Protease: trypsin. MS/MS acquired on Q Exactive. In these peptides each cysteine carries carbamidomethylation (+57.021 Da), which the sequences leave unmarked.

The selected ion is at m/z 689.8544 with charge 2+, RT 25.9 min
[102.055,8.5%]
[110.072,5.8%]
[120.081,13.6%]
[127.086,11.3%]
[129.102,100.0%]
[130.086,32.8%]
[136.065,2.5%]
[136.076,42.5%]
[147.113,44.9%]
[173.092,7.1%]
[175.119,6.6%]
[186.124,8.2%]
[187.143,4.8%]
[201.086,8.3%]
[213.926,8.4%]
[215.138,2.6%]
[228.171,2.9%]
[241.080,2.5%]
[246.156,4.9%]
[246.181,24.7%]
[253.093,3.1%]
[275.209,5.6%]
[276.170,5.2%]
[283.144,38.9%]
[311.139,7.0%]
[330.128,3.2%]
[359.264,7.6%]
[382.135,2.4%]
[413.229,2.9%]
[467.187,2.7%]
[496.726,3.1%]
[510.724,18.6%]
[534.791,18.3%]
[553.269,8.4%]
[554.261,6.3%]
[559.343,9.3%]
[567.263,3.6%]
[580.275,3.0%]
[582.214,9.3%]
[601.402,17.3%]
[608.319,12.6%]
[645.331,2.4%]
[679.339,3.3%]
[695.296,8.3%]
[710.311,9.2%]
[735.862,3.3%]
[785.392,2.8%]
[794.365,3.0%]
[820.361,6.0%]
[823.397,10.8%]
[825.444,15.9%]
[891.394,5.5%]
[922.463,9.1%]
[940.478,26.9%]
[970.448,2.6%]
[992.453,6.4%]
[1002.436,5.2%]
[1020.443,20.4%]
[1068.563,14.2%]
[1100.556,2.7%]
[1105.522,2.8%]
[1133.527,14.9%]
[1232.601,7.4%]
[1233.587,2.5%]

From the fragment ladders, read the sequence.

A neutral mass of 1377.694 Da follows from the precursor at m/z 689.8544 with charge 2+.

y ladder from the C-terminus, baseline water + proton = 19.018:
y1 147.113: +128.095 = K
y2 246.181: +99.068 = V
y3 359.264: +113.083 = L/I
y5 559.343: +200.079 = a gap that could be A + E
y7 825.444: +266.101 = a gap that could be E + H
y8 940.478: +115.034 = D
y9 1068.563: +128.085 = K
MH+ exceeds the last y ion by 310.14, corresponding to a gap that could be F + Y

Take a proton (1.007) as the start and read the b series from the N-terminus:
b2 311.139: +310.132 = a gap that could be F + Y
b4 554.261: +243.122 = a gap that could be D + K, or R + S
b6 820.361: +266.100 = a gap that could be E + H
b7 891.394: +71.033 = A
b8 1020.443: +129.049 = E
b9 1133.527: +113.084 = L/I
b10 1232.601: +99.074 = V
(MH+ - H2O) less the final b ion: 128.09 = K

Sequence with mass gaps: [gap 310.132]KD[gap 266.100]AELVK. Read L as L or I.

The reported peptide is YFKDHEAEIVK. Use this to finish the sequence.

310.132: YF, 310.132 by calculation
266.100: HE, 266.102 by calculation
Total: 1377.693 Da calculated, 1377.694 Da from the precursor.

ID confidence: 99%
Fragment matches:
* 102.055 = E immonium
* 110.072 = H immonium
* 120.081 = F immonium
* 129.102 = y1-H2O
* 130.086 = y1-NH3
* 136.076 = Y immonium
* 147.113 = y1
* 173.092 = EA-CO internal
* 201.086 = EA internal
* 228.171 = y2-H2O
* 246.181 = y2
* 253.093 = DH internal
* 276.170 = FK internal
* 283.144 = a2
* 311.139 = b2
* 330.128 = EAE internal
* 359.264 = y3
* 382.135 = DHE internal
* 413.229 = y7^2+
* 467.187 = HEAE internal
* 510.724 = b8^2+
* 534.791 = y9^2+
* 554.261 = b4
* 559.343 = y5
* 567.263 = b9^2+
* 608.319 = y10^2+
* 820.361 = b6
* 825.444 = y7
* 891.394 = b7
* 922.463 = y8-H2O
* 940.478 = y8
* 1002.436 = b8-H2O
* 1020.443 = b8
* 1068.563 = y9
* 1133.527 = b9
* 1232.601 = b10